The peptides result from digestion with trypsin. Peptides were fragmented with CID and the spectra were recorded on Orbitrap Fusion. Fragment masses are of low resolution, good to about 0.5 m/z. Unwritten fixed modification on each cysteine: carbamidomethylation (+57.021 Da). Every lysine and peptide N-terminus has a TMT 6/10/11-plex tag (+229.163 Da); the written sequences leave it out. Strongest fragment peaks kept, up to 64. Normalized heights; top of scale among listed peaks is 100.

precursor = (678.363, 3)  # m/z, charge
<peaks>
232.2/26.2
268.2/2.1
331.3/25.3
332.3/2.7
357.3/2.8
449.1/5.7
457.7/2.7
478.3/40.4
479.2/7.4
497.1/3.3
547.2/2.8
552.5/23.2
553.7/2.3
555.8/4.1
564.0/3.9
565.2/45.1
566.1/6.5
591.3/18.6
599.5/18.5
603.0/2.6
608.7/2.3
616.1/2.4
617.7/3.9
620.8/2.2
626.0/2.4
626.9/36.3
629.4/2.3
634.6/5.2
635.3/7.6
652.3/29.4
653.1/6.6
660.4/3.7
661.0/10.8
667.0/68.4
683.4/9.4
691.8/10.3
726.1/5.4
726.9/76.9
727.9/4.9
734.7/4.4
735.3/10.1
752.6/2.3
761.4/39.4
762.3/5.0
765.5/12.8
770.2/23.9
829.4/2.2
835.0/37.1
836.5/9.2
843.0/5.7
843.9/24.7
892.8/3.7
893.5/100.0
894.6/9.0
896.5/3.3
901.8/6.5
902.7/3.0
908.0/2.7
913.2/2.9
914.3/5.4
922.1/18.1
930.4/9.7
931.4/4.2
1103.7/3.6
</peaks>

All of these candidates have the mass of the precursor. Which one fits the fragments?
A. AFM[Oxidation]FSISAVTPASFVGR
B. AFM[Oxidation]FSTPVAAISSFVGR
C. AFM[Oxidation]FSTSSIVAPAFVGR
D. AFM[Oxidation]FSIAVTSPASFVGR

AFM[Oxidation]FSTPVAAISSFVGR (B). How many b and y ions match? 6 for A, 13 for B, 8 for C and 6 for D.

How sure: 0.99
Fragment matches: y_5 at 565.2, y_4 at 478.3, y_6 at 652.3, y_2 at 232.2, y_3 at 331.3, y_11^2 at 552.5, b_9^2 at 599.5, y_7 at 765.5, b_11^2 at 691.8, b_12^2 at 735.3, b_6 at 930.4, y_8 at 836.5, y_4+i at 479.2, y_6+i at 653.1, y_5+i at 566.1, b_6+i at 931.4, b_8^2 at 564.0, y_11 at 1103.7, y_5-18 at 547.2, y_12^2 at 603.0, b_5 at 829.4